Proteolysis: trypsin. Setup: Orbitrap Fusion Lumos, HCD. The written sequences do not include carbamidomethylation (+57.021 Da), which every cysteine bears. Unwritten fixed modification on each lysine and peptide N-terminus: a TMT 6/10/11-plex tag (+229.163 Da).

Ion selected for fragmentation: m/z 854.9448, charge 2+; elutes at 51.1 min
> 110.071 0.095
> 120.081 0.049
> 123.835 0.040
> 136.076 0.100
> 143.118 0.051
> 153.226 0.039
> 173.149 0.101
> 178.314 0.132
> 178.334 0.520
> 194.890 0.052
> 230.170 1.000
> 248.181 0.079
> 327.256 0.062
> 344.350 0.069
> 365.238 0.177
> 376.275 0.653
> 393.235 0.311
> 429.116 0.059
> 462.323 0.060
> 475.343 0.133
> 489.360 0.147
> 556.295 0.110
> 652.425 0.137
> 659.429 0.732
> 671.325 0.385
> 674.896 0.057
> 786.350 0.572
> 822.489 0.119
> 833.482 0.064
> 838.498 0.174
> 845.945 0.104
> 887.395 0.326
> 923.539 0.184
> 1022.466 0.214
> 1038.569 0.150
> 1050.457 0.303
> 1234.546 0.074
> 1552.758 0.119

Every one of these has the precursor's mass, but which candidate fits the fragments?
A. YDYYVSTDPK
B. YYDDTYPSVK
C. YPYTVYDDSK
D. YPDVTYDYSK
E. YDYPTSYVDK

The answer is B, YYDDTYPSVK. Matches among the b and y ions: 4 for A, 13 for B, 2 for C, 2 for D and 4 for E.

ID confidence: 0.99
Fragment annotation:
376.275: y1
475.343: y2
659.429: y4
822.489: y5
923.539: y6
1038.569: y7
393.235: b1
556.295: b2
671.325: b3
786.350: b4
887.395: b5
1050.457: b6
1234.546: b8
365.238: a1
1022.466: a6
845.945: precursor-18^2
136.076: imm. Y
230.170: intact tag